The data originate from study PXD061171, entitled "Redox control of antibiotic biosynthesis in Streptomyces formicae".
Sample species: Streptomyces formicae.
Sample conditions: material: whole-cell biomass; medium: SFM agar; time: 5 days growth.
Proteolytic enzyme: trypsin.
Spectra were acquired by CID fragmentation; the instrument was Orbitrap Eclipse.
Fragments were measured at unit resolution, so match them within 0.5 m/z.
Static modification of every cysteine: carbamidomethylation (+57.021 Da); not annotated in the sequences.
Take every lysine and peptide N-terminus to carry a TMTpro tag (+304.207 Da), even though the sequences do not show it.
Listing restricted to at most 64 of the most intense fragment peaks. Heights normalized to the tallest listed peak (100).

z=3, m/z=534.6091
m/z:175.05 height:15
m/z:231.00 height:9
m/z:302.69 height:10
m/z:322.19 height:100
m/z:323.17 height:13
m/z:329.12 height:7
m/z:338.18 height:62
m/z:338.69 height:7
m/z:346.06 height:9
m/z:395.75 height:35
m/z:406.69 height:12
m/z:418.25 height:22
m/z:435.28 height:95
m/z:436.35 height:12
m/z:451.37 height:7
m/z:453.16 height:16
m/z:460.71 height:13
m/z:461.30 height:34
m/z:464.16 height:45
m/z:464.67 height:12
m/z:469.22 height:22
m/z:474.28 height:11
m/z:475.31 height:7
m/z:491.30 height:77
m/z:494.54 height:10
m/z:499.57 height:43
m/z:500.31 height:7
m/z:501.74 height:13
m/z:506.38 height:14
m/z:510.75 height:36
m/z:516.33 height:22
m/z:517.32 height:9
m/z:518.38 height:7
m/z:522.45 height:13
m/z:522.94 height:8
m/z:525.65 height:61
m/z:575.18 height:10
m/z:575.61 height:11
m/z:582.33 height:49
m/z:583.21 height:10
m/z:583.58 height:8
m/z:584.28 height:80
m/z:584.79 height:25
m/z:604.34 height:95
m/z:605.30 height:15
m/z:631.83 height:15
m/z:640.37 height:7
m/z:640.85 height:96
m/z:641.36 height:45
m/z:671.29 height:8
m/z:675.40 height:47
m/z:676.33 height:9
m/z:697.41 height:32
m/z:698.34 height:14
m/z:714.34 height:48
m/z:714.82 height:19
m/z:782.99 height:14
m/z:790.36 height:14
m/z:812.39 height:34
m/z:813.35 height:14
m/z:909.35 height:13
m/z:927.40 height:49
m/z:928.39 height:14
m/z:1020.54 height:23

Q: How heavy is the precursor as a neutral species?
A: Applying (m/z − 1.00728) × 3 yields 1600.805 Da.

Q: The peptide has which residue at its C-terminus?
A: Arginine [R].

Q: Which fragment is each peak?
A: y2 at 322.19; b9(2+) at 640.85; b3 at 604.34; y3 at 435.28; b8(2+) at 584.28; y4 at 582.33; y7 at 927.40; b10(2+) at 714.34; b4 at 675.40; y7(2+) at 464.16; y8(2+) at 499.57; b7(2+) at 510.75; b5(2+) at 395.75; y6 at 812.39; y5 at 697.41; b7 at 1020.54; b1 at 418.25; b6(2+) at 453.16; y1 at 175.05; b9-18(2+) at 631.83; b3+i at 605.30; b5 at 790.36; y7+i at 928.39; y5+i at 698.34; y6+i at 813.35; b7-18(2+) at 501.74; y6(2+) at 406.69; y3+i at 436.35; y4+i at 583.21; b4+i at 676.33

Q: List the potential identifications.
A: LDAADDDFLFR
Confidence: 99%